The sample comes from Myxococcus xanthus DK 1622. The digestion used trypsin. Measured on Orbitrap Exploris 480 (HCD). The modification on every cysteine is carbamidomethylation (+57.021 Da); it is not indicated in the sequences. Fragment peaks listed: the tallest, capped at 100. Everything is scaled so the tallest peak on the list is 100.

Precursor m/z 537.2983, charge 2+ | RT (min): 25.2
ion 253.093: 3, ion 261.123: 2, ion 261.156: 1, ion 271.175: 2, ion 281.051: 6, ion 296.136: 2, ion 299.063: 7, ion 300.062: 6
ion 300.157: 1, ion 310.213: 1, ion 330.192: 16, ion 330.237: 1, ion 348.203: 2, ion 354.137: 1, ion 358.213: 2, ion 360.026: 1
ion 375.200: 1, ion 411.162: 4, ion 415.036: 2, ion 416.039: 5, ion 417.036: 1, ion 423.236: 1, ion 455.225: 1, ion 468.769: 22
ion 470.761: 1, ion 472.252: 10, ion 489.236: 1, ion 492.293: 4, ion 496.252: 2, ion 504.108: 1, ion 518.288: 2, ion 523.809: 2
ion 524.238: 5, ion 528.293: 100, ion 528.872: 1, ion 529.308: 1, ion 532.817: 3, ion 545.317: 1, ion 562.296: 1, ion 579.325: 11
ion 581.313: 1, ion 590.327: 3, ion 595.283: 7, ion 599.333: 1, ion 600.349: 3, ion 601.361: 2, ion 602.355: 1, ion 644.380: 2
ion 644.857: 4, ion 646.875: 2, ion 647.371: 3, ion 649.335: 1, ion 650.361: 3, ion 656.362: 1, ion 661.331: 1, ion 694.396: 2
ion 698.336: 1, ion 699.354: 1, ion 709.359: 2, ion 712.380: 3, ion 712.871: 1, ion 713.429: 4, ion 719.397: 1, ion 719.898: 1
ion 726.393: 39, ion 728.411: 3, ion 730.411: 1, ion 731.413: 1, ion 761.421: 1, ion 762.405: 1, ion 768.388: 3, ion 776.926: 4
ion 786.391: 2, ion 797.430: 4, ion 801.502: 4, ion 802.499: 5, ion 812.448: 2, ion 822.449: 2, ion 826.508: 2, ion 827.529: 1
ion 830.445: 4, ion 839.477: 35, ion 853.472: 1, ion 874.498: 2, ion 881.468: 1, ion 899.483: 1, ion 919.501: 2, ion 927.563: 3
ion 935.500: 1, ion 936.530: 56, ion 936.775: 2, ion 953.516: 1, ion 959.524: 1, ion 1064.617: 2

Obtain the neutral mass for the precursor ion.
From (m/z − 1.00728) × 2 we get 1072.582 Da.

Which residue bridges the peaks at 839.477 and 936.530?
Spacing 97.053 -> proline (P), residue mass 97.053.

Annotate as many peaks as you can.
492.293	y4
579.325	y5
726.393	y6
839.477	y7
936.530	y8
468.769	y8^2
348.203	b3
786.391	b7
899.483	b8
271.175	y2-NH3
562.296	y5-NH3
822.449	y7-NH3
919.501	y8-NH3
330.192	b3-H2O
768.388	b7-H2O
881.468	b8-H2O
528.293	precursor-H2O^2
358.213	internal PLF
649.335	internal PLFSGF

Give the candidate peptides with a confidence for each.
HPLFSGFIR (prob. 0.99)

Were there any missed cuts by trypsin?
None.

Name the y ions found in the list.
y4, y5, y6, y7 and y8.

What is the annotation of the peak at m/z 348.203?
m/z 348.203 represents b3, namely the first 3 residues (HPL), charge 1+.

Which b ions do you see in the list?
b3, b7 and b8.